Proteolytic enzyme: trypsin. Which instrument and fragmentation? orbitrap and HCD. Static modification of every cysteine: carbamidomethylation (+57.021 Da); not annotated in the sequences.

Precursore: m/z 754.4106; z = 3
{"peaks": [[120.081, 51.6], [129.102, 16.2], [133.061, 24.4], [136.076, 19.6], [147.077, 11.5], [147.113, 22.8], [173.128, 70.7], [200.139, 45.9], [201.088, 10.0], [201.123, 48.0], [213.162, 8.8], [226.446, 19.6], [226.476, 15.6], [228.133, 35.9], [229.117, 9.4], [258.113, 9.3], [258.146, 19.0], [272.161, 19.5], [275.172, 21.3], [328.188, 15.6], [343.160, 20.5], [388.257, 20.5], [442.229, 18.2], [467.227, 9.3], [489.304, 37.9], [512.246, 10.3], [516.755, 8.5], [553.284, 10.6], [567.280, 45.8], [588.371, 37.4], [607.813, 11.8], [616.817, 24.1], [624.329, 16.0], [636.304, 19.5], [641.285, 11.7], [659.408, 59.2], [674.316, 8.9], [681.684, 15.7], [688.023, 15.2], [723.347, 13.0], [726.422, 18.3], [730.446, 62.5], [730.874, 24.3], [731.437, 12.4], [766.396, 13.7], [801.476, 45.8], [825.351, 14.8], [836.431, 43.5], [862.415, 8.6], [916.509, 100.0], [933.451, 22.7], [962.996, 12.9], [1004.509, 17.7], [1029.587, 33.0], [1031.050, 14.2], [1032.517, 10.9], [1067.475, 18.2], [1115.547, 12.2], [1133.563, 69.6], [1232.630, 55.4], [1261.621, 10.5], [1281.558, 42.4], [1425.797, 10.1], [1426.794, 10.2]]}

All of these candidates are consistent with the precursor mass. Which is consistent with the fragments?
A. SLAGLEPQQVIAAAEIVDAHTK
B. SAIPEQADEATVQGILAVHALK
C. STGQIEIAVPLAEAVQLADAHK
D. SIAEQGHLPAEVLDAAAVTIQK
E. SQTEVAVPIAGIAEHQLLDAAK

D, namely SIAEQGHLPAEVLDAAAVTIQK. b and y ions with a match: 4 for A, 2 for B, 1 for C, 23 for D and 1 for E.

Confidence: very strong
What each peak is: {"129.102": "y1-H2O+", "147.113": "y1+", "173.128": "a2+", "201.088": "internal-AE", "201.123": "b2+", "213.162": "internal-VL", "229.117": "internal-EV", "258.146": "y2-NH3+", "272.161": "b3+", "275.172": "y2+", "328.188": "internal-VLD", "388.257": "y3+", "442.229": "internal-IAEQ", "489.304": "y4+", "567.280": "b11++", "588.371": "y5+", "607.813": "b12-H2O++", "616.817": "b12++", "659.408": "y6+", "723.347": "b7+", "730.446": "y7+", "730.874": "b14++", "766.396": "b15++", "801.476": "y8+", "836.431": "b8+", "916.509": "y9+", "1004.509": "b10+", "1029.587": "y10+", "1031.050": "y20++", "1115.547": "b11-H2O+", "1133.563": "b11+", "1232.630": "b12+", "1425.797": "y14+", "1426.794": "y14+ isotope"}